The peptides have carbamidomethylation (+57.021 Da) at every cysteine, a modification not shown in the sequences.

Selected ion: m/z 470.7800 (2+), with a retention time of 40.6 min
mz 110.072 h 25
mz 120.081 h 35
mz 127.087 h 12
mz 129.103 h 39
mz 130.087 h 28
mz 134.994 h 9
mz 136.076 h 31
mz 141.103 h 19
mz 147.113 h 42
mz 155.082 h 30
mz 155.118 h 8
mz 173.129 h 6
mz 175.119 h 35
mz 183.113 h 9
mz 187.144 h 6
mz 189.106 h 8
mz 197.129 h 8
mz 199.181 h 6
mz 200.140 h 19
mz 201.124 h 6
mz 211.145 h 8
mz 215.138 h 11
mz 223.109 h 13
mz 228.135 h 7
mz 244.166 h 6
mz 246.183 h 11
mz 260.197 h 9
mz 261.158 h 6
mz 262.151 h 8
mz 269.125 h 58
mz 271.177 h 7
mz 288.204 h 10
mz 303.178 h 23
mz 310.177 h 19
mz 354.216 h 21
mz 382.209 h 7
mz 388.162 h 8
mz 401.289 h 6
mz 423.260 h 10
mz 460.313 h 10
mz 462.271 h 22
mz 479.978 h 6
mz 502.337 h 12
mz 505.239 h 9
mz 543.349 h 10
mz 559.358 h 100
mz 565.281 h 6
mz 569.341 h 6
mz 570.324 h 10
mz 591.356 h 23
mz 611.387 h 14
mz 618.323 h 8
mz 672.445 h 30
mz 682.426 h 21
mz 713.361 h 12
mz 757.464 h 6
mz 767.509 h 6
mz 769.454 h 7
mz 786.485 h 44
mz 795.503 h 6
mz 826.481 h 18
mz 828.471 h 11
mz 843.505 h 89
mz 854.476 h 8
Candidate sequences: {"PGNLGTILR": 0.90}
Modified residues: none
Precursor error: -5.0 ppm
Intensity explained: 50%
Backbone bonds with an ion: 8 of 8
Protein: rRNA methyltransferase 3, mitochondrial (MRM3, Q9HC36)
Location: 220-228
Taxon: Homo sapiens
Measured neutral mass: 939.545 Da
Ion assignments:
  127.09 a2+
  155.08 b2+
  175.12 y1+
  187.14 int TI-CO
  197.13 int TI-H2O
  200.14 int NL-CO
  215.14 int TI
  228.14 int NL
  269.13 b3+
  271.18 y2-NH3+
  288.20 y2+
  354.22 a4+
  382.21 b4+
  401.29 y3+
  462.27 prec-NH3++
  502.34 y4+
  559.36 y5+
  672.45 y6+
  769.45 y7-NH3+
  786.49 y7+
  826.48 y8-NH3+
  843.51 y8+

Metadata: The sample material stems from Homo sapiens. Fragmentation: HCD.